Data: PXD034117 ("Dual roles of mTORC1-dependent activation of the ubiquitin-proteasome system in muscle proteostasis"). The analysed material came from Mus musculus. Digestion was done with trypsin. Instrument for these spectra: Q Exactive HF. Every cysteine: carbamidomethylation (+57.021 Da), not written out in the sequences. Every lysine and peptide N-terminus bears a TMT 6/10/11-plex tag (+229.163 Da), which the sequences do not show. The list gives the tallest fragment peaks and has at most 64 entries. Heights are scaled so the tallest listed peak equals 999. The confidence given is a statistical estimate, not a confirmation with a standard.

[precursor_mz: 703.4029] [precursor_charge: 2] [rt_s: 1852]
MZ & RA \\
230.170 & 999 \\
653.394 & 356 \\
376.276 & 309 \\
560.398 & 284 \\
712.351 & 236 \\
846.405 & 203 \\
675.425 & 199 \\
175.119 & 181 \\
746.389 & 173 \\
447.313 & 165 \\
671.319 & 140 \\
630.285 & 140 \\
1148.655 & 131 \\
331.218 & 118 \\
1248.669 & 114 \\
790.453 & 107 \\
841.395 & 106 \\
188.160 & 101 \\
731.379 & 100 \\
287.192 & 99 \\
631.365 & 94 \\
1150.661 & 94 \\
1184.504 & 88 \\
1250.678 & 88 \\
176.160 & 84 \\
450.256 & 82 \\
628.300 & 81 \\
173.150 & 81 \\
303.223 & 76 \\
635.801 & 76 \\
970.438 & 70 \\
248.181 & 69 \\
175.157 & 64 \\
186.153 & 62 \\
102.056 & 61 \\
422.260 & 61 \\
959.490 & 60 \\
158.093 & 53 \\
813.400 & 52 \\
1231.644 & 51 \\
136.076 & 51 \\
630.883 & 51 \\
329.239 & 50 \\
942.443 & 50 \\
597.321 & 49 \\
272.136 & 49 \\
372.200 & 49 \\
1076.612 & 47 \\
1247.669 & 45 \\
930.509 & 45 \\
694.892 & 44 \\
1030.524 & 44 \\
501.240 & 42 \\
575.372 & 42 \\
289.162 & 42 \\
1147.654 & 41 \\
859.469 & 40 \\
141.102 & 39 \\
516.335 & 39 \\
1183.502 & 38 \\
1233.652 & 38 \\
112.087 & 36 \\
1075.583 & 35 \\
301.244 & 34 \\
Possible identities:
1) TERDDLAK [high]
Theoretical neutral mass: 1404.7978 Da; Error: -4.7 ppm; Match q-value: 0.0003; Protein: Ankyrin repeat domain-containing protein 31 (Ankrd31, A0A140LI88); Precursor neutral mass: 1404.791 Da
Labelled peaks: 102.06: imm E; 112.09: imm R-NH3; 230.17: whole tag; 303.22: a1; 331.22: b1; 376.28: y1; 447.31: y2; 560.40: y3; 675.43: y4; 694.89: precursor-NH3++; 790.45: y5
Further peaks fit a co-eluting peptide: GYFDEEM[Oxidation]NR, charge 2, m/z 703.32; its peaks: 175.12: y1; 289.16: y2; 450.26: b2; 597.32: b3; 712.35: b4; 841.40: b5; 970.44: b6